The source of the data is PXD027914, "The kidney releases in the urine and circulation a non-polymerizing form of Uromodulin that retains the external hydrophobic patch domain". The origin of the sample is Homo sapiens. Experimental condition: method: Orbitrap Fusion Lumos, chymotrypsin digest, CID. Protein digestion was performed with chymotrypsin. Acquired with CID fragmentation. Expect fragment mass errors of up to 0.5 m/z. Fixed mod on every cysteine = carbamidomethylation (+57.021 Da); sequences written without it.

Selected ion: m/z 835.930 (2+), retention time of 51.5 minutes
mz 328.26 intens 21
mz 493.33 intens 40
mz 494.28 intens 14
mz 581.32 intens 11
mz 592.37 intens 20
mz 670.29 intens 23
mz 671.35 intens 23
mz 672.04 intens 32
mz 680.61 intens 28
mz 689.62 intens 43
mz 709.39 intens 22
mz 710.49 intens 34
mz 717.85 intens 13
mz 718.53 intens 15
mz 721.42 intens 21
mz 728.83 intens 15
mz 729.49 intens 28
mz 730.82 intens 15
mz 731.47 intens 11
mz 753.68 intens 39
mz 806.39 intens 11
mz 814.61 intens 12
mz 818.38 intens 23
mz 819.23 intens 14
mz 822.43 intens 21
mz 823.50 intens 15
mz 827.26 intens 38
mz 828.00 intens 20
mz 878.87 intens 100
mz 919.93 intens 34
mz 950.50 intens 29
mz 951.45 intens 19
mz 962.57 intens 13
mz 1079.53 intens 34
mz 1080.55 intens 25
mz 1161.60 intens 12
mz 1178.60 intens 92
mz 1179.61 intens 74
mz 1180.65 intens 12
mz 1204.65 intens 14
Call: TLDHNQLQEVKAGAF (99%)
Modifications: none | Chemical formula: C73H115N21O24 | Monoisotopic mass: 1669.8424 Da | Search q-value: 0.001 | Protein match: Insulin-like growth factor-binding protein complex acid labile subunit (IGFALS, P35858) | Location: 344-358 | Protein's organism: Homo sapiens | Order taken from the database: T1-L2, D3-H4, K11-A12
Peak identities: 1178.60 -> b10, 1179.61 -> b10 isotope, 689.62 -> b12^2, 493.33 -> y5, 753.68 -> b14^2, 827.26 -> p-H2O^2, 1079.53 -> b9, 950.50 -> b8, 1080.55 -> b9 isotope, 709.39 -> b6, 721.42 -> y7, 822.43 -> b7, 592.37 -> y6, 951.45 -> b8 isotope, 728.83 -> y13^2, 494.28 -> y5 isotope, 1204.65 -> y11, 962.57 -> y9, 717.85 -> b13^2, 1161.60 -> b10-NH3, 581.32 -> b5